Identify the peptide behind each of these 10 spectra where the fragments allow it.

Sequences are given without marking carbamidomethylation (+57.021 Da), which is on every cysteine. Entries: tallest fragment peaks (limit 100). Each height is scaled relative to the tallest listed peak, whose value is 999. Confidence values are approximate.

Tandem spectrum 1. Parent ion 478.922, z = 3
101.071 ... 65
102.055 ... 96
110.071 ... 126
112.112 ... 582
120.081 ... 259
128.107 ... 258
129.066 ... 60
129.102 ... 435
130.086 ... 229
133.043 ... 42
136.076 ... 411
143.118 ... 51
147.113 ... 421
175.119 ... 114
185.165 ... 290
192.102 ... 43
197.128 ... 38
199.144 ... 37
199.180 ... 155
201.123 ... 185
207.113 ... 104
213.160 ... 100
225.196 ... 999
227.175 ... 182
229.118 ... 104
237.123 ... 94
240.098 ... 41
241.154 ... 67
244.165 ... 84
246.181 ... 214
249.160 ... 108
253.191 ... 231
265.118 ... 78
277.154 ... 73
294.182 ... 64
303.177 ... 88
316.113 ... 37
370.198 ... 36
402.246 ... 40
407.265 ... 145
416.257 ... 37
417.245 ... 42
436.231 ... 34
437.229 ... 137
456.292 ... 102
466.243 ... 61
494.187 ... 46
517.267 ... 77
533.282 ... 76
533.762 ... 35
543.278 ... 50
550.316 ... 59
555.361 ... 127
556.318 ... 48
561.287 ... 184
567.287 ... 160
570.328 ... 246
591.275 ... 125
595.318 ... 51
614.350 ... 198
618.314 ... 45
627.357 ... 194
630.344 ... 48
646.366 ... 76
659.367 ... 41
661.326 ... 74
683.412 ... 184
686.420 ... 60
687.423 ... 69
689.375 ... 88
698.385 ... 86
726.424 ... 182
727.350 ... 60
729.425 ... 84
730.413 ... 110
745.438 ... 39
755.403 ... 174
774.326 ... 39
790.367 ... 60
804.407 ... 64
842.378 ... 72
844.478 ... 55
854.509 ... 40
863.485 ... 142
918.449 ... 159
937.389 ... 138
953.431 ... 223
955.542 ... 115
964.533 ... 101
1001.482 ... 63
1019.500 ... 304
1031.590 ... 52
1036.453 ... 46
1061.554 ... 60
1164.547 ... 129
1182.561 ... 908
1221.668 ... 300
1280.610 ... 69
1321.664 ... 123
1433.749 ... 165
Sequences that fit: unassigned

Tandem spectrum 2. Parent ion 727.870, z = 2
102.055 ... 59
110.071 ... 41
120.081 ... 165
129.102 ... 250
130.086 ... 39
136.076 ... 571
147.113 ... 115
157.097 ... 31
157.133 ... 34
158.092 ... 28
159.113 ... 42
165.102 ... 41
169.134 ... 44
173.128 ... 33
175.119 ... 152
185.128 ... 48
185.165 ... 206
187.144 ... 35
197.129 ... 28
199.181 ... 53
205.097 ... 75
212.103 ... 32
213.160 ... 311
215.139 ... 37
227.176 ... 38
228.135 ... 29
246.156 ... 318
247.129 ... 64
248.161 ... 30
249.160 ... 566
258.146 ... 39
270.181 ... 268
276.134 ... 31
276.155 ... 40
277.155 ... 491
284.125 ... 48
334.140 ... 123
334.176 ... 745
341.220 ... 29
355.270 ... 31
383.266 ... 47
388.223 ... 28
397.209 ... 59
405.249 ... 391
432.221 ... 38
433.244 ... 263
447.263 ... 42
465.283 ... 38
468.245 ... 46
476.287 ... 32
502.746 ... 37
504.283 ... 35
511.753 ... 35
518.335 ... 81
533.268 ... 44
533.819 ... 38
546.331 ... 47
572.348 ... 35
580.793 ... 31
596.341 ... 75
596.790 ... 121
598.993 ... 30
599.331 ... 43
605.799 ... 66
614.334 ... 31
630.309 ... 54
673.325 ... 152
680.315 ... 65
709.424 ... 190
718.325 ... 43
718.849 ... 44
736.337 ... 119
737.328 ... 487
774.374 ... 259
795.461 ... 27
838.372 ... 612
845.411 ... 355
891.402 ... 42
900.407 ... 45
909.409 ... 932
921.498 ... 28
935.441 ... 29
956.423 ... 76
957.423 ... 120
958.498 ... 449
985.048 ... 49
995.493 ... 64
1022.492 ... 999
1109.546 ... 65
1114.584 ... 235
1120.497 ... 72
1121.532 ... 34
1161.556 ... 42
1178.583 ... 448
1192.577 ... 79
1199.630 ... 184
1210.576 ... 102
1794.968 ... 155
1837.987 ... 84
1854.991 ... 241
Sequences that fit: {"YLGVLATGM(+15.99)TADAR": "fair"}
What each peak is:
m/z 175.119: y1
m/z 246.156: y2
m/z 432.221: y4
m/z 533.268: y5
m/z 737.328: y7
m/z 838.372: y8
m/z 909.409: y9
m/z 1022.492: y10
m/z 511.753: y10++
m/z 1178.583: y12
m/z 277.155: b2
m/z 334.176: b3
m/z 433.244: b4
m/z 546.331: b5
m/z 158.092: y1-NH3
m/z 673.325: y7-CH4SO
m/z 774.374: y8-CH4SO
m/z 845.411: y9-CH4SO
m/z 891.402: y9-H2O
m/z 958.498: y10-CH4SO
m/z 502.746: y10-H2O++
m/z 1114.584: y12-CH4SO
m/z 1161.556: y12-NH3
m/z 580.793: y12-H2O++
m/z 249.160: a2
m/z 405.249: a4
m/z 518.335: a5
m/z 129.102: GV-CO internal
m/z 157.097: GV internal
m/z 157.133: LA-CO internal
m/z 185.128: LA internal
m/z 185.165: VL-CO internal
m/z 213.160: VL internal
m/z 270.181: LGV internal
m/z 341.220: GVLA internal
m/z 383.266: LGVL internal
m/z 136.076: imm. Y

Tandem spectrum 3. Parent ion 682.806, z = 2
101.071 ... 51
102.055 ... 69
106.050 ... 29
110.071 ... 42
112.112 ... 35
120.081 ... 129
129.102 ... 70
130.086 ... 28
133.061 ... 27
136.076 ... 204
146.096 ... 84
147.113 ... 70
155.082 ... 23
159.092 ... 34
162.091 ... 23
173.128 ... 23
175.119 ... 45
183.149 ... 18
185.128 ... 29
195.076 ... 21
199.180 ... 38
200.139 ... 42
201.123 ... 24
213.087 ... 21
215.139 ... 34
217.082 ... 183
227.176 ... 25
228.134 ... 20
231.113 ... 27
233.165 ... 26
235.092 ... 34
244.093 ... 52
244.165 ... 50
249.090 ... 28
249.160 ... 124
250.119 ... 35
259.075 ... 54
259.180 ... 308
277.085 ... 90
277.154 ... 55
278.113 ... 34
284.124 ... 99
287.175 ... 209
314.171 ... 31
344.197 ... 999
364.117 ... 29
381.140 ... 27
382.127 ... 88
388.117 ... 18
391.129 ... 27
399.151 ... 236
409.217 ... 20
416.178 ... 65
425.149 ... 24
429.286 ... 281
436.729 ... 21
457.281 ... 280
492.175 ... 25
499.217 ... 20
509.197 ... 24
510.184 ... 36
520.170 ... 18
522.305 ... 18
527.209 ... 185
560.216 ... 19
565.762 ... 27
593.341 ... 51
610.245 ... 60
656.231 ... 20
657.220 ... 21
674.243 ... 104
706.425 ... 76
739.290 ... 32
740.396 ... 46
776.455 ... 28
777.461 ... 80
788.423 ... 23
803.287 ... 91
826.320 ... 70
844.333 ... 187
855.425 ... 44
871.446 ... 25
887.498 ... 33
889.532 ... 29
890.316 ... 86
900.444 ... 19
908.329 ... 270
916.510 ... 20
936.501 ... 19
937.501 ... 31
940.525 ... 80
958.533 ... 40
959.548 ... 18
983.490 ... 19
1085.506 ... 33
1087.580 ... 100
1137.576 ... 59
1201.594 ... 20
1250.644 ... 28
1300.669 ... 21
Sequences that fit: {"(+26.02)-IFGLPGEDQM(+15.99)ES": "good"}
Cleavages seen: 8 of 11
What each peak is:
m/z 106.050: y1
m/z 235.092: y2
m/z 382.127: y3
m/z 510.184: y4
m/z 908.329: y8
m/z 287.175: b2
m/z 344.197: b3
m/z 457.281: b4
m/z 740.396: b7
m/z 855.425: b8
m/z 983.490: b9
m/z 217.082: y2-H2O
m/z 364.117: y3-H2O
m/z 492.175: y4-H2O
m/z 844.333: y8-CH4SO
m/z 890.316: y8-H2O
m/z 593.341: b6-H2O
m/z 112.112: a1
m/z 259.180: a2
m/z 429.286: a4
m/z 155.082: PG internal
m/z 244.093: DQ internal
m/z 249.090: M(+15.99)E-CO internal
m/z 259.075: M(+15.99)E-H2O internal
m/z 277.085: M(+15.99)E internal
m/z 284.124: PGE internal
m/z 391.129: DQM(+15.99) internal
m/z 399.151: PGED internal
m/z 520.170: EDQM(+15.99) internal
m/z 527.209: PGEDQ internal
m/z 674.243: PGEDQM(+15.99) internal
m/z 101.071: imm. Q
m/z 102.055: imm. E
m/z 120.081: imm. F

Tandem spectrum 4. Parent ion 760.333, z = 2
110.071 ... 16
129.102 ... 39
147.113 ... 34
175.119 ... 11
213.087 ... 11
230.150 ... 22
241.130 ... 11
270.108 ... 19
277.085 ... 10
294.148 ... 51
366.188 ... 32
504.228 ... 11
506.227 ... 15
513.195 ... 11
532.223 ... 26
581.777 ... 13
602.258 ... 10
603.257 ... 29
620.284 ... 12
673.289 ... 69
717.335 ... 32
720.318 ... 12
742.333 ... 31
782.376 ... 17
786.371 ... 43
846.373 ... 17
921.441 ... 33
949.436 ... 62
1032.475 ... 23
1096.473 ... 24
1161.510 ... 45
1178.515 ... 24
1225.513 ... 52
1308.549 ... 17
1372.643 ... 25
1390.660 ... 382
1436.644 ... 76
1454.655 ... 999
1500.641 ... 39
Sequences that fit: {"EGGPGDTAAAETEEGK via the M+1 peak": "tentative"}
What each peak is:
m/z 147.113: y1
m/z 1178.515: y12
m/z 513.195: b6
m/z 129.102: y1-H2O
m/z 1161.510: y12-NH3

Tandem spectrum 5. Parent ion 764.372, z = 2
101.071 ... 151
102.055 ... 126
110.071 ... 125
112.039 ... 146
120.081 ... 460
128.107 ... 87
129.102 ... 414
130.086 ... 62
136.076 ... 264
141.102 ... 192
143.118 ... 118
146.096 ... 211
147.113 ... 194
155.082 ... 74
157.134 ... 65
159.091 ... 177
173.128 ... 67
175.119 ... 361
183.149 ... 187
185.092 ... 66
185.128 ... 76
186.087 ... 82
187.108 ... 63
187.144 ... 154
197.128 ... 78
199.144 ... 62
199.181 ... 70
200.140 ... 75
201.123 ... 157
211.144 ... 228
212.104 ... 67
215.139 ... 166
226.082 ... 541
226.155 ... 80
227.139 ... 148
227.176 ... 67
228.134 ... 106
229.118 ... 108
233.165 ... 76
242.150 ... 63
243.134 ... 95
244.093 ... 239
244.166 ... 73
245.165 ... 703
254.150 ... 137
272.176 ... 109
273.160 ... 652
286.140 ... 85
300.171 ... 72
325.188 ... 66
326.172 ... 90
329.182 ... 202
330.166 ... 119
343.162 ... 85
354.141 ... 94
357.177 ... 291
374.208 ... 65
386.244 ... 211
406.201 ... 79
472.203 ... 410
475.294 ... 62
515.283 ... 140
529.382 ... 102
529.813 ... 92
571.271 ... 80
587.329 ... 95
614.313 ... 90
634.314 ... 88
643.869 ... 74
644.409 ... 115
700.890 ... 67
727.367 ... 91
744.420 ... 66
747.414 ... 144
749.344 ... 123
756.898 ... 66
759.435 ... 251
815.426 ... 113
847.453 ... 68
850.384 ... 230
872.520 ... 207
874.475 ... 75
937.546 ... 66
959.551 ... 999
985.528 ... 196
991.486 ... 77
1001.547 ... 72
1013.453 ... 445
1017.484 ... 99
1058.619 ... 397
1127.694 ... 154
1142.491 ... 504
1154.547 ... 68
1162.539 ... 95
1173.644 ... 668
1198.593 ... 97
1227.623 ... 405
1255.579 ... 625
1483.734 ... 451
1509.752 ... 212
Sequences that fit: {"(+26.02)-VFLEYTDVEGSSR": "good"}
Cleavages seen: 8 of 12
What each peak is:
m/z 175.119: y1
m/z 406.201: y4
m/z 634.314: y6
m/z 749.344: y7
m/z 850.384: y8
m/z 1013.453: y9
m/z 1142.491: y10
m/z 1255.579: y11
m/z 273.160: b2
m/z 386.244: b3
m/z 515.283: b4
m/z 245.165: a2
m/z 286.140: VEG internal
m/z 102.055: imm. E
m/z 120.081: imm. F
m/z 136.076: imm. Y

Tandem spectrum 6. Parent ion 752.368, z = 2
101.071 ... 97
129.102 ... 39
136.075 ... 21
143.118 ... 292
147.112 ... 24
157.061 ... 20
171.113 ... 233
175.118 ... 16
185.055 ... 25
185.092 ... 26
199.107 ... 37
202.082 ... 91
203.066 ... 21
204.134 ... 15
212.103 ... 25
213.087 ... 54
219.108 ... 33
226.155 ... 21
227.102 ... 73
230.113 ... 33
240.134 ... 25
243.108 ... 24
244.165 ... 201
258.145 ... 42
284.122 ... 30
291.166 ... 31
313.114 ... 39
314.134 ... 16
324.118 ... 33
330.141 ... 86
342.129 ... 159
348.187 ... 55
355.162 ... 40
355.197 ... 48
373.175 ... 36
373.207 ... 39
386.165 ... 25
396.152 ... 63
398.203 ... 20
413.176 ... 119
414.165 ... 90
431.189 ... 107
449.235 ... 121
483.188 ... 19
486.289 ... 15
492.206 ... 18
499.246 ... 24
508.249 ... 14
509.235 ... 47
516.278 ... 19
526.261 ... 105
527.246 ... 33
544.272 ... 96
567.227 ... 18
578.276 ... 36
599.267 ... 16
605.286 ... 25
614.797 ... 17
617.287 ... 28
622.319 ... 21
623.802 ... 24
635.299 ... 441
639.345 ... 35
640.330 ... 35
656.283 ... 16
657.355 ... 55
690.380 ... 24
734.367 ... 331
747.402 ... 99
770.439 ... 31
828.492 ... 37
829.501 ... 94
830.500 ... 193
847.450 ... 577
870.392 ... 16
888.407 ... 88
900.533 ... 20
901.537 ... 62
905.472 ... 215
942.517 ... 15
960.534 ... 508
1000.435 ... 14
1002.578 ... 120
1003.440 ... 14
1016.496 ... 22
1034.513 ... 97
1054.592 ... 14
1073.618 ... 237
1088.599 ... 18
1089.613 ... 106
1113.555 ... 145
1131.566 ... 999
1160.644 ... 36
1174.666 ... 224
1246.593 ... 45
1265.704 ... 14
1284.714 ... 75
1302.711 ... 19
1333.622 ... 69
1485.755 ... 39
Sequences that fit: {"GLSDPEGTGGFIEPK": "firm"}
Cleavages seen: 12 of 14
What each peak is:
m/z 147.112: y1
m/z 244.165: y2
m/z 373.207: y3
m/z 486.289: y4
m/z 690.380: y6
m/z 747.402: y7
m/z 905.472: y9
m/z 1034.513: y10
m/z 1131.566: y11
m/z 1246.593: y12
m/z 623.802: y12++
m/z 1333.622: y13
m/z 171.113: b2
m/z 258.145: b3
m/z 373.175: b4
m/z 599.267: b6
m/z 656.283: b7
m/z 129.102: y1-H2O
m/z 226.155: y2-H2O
m/z 355.197: y3-H2O
m/z 1016.496: y10-H2O
m/z 1113.555: y11-H2O
m/z 614.797: y12-H2O++
m/z 240.134: b3-H2O
m/z 355.162: b4-H2O
m/z 1000.435: b11-H2O
m/z 143.118: a2
m/z 284.122: PEG internal
m/z 324.118: DPE-H2O internal
m/z 342.129: DPE internal

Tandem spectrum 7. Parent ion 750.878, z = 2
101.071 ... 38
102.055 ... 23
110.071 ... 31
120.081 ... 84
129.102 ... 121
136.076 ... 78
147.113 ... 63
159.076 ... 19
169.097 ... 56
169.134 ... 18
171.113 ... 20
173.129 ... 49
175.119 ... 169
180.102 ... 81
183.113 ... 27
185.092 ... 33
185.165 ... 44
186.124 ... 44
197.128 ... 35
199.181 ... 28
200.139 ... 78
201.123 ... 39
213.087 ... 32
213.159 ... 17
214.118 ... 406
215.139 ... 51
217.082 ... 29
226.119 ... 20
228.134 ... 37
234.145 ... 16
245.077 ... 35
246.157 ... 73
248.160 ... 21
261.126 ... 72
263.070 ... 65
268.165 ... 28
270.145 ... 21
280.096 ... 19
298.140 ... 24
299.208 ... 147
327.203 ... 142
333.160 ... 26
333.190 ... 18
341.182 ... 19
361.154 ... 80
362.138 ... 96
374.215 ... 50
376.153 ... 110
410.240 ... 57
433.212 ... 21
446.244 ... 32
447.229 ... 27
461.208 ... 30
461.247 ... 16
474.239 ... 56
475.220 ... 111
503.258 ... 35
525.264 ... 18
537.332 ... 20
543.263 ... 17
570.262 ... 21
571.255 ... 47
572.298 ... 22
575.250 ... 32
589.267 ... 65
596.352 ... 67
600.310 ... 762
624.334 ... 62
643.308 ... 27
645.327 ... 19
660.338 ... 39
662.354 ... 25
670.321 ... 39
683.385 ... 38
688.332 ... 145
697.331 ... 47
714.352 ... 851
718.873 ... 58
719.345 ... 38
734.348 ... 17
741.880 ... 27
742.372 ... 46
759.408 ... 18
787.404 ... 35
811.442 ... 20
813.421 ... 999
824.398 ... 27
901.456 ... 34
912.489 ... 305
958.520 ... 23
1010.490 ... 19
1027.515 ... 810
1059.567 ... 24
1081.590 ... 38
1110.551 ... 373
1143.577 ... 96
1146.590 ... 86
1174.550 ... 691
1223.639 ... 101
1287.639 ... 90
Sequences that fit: no reliable match

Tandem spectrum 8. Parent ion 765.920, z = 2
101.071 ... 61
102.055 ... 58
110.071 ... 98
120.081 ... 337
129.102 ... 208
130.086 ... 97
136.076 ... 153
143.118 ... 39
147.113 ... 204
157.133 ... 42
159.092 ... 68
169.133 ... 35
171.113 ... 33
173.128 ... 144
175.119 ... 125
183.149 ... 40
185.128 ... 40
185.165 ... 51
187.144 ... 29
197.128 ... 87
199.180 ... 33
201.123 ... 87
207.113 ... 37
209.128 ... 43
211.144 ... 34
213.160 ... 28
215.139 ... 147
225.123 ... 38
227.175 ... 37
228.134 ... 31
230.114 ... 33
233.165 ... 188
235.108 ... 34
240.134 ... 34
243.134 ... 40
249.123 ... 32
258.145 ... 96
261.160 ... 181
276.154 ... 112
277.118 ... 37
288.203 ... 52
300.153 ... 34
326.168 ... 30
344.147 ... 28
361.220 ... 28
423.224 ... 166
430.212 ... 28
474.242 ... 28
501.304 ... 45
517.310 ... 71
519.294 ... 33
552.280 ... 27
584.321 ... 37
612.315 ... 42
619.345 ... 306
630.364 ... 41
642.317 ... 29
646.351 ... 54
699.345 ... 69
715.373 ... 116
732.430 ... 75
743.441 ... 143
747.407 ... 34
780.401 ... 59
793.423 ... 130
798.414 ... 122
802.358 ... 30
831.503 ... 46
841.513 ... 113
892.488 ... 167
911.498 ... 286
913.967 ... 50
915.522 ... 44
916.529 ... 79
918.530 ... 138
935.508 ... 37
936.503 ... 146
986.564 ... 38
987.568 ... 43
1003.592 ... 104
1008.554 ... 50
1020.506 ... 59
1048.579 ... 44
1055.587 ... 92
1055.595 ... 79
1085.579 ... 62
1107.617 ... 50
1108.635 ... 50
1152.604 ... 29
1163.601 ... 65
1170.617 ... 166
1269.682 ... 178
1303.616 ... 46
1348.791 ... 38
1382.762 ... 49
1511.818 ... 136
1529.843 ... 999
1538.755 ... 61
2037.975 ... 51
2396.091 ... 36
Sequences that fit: {"FLVDHSVIPVFEK via the M+1 peak": "firm"}
Cleavages seen: 12 of 12
Protein match: Poly(RC)-binding protein 2-like (LOC104244844, A0A1U7Y694)
Position in protein: 262-274
What each peak is:
m/z 147.113: y1
m/z 276.154: y2
m/z 423.224: y3
m/z 619.345: y5
m/z 732.430: y6
m/z 831.503: y7
m/z 918.530: y8
m/z 1055.587: y9
m/z 1170.617: y10
m/z 1269.682: y11
m/z 1382.762: y12
m/z 261.160: b2
m/z 612.315: b5
m/z 699.345: b6
m/z 798.414: b7
m/z 911.498: b8
m/z 1008.554: b9
m/z 1107.617: b10
m/z 129.102: y1-H2O
m/z 130.086: y1-NH3
m/z 258.145: y2-H2O
m/z 519.294: y9-H2O++
m/z 1152.604: y10-H2O
m/z 780.401: b7-H2O
m/z 233.165: a2
m/z 584.321: a5
m/z 1529.843: prec
m/z 102.055: imm. E
m/z 110.071: imm. H
m/z 120.081: imm. F

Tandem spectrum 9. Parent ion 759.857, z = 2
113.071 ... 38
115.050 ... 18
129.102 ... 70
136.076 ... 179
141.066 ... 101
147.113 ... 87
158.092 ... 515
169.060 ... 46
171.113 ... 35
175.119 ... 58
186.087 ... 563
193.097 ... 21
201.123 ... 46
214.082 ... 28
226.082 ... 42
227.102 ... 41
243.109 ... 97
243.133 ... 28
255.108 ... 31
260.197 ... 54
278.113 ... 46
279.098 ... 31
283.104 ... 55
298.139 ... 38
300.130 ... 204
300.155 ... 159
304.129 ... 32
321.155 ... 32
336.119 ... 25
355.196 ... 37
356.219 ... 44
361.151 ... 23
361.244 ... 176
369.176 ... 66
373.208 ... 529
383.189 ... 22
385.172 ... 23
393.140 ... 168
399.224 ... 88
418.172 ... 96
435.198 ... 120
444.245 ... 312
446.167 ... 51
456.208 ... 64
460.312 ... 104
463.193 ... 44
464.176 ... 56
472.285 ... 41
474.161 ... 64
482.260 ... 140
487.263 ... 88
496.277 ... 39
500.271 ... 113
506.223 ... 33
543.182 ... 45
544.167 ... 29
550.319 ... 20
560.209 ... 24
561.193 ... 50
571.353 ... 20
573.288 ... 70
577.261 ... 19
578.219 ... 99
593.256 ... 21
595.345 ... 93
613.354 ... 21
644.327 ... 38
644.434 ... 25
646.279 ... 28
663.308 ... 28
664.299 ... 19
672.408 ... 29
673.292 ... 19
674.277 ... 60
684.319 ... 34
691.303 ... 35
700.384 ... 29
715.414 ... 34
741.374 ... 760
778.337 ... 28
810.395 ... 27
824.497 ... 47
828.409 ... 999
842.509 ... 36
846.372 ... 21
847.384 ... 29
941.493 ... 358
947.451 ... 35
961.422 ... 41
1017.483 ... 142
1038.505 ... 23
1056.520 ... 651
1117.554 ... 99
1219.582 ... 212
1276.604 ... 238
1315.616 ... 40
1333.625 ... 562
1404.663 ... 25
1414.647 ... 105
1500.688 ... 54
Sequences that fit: {"NAGGYDLSPAEAPEK": "fair"}
What each peak is:
m/z 147.113: y1
m/z 373.208: y3
m/z 444.245: y4
m/z 573.288: y5
m/z 644.327: y6
m/z 741.374: y7
m/z 828.409: y8
m/z 941.493: y9
m/z 1056.520: y10
m/z 1219.582: y11
m/z 1276.604: y12
m/z 1333.625: y13
m/z 1404.663: y14
m/z 186.087: b2
m/z 243.109: b3
m/z 300.130: b4
m/z 463.193: b5
m/z 578.219: b6
m/z 691.303: b7
m/z 778.337: b8
m/z 129.102: y1-H2O
m/z 355.196: y3-H2O
m/z 810.395: y8-H2O
m/z 1038.505: y10-H2O
m/z 1315.616: y13-H2O
m/z 169.060: b2-NH3
m/z 226.082: b3-NH3
m/z 283.104: b4-NH3
m/z 446.167: b5-NH3
m/z 560.209: b6-H2O
m/z 561.193: b6-NH3
m/z 673.292: b7-H2O
m/z 674.277: b7-NH3
m/z 158.092: a2
m/z 435.198: a5
m/z 663.308: a7
m/z 115.050: GG internal
m/z 201.123: LS internal
m/z 227.102: PE internal
m/z 278.113: GGY internal
m/z 279.098: YD internal
m/z 298.139: PAE internal
m/z 336.119: GYD internal
m/z 369.176: PAEA internal
m/z 385.172: SPAE internal
m/z 393.140: GGYD internal
m/z 136.076: imm. Y

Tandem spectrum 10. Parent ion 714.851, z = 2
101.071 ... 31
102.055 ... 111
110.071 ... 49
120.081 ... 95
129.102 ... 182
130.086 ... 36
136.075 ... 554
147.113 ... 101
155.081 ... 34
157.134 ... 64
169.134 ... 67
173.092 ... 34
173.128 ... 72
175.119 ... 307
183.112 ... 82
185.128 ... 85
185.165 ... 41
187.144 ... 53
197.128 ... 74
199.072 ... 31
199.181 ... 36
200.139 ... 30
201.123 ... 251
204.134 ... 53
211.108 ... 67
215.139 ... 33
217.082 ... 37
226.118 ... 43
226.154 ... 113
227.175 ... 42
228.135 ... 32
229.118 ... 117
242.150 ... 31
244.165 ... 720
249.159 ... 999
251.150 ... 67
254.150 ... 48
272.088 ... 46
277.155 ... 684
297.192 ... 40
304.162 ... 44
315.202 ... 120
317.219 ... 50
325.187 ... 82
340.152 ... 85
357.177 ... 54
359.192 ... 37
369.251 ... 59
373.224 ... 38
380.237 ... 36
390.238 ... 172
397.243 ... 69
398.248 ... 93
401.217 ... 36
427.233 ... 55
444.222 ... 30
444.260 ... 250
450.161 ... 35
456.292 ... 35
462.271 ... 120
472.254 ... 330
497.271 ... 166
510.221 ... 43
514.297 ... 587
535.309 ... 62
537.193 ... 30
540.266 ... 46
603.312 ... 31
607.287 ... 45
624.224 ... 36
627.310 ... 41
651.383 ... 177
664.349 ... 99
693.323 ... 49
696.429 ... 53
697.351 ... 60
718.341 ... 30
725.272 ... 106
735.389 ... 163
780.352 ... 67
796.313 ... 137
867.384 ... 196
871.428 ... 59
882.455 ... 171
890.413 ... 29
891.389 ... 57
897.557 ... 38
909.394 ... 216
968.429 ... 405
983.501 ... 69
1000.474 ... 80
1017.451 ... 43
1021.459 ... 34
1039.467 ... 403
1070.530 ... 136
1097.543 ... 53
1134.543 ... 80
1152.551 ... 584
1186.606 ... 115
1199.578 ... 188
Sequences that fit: {"YILATSSNGYDPK": "firm"}
Cleavages seen: 9 of 12
What each peak is:
m/z 147.113: y1
m/z 244.165: y2
m/z 359.192: y3
m/z 693.323: y6
m/z 780.352: y7
m/z 867.384: y8
m/z 968.429: y9
m/z 1039.467: y10
m/z 1152.551: y11
m/z 277.155: b2
m/z 390.238: b3
m/z 129.102: y1-H2O
m/z 130.086: y1-NH3
m/z 226.154: y2-H2O
m/z 1021.459: y10-H2O
m/z 1134.543: y11-H2O
m/z 249.159: a2
m/z 155.081: AT-H2O internal
m/z 157.134: LA-CO internal
m/z 173.092: AT internal
m/z 185.128: LA internal
m/z 199.181: IL-CO internal
m/z 227.175: IL internal
m/z 450.161: NGYD internal
m/z 136.075: imm. Y

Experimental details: The sample was taken from Nicotiana benthamiana. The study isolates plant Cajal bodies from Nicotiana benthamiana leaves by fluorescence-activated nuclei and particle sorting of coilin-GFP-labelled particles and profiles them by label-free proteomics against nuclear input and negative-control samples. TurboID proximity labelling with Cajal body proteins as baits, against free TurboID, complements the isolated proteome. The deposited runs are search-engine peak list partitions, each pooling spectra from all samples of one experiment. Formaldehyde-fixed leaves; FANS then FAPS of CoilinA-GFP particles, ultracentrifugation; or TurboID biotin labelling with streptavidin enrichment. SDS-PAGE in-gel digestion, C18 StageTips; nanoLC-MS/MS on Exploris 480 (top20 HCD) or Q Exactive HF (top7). Digestion protease: trypsin. Charge deconvolution was applied to those fragments whose charge was readable.